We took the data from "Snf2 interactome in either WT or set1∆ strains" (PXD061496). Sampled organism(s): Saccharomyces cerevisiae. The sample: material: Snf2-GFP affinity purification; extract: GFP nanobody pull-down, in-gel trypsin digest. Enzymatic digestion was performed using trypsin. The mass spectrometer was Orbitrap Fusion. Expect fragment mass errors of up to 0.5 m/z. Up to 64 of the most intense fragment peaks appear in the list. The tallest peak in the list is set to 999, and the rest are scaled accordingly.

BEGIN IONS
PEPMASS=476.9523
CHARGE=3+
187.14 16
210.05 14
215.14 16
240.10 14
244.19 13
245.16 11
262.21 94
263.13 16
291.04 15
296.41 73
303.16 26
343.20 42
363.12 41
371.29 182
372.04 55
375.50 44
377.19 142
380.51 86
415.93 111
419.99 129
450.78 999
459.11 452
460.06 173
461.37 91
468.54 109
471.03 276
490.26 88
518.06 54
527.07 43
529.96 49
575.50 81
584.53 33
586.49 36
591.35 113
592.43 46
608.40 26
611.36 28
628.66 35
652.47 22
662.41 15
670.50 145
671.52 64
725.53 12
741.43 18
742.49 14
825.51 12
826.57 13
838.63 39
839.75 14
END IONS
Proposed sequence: [Carbamidomethyl]-LSLSKQILDLNK
Confidence in the match: 0.35
Competing matches: none
Marked peaks: 371.29 b3; 529.96 y9++; 343.20 a3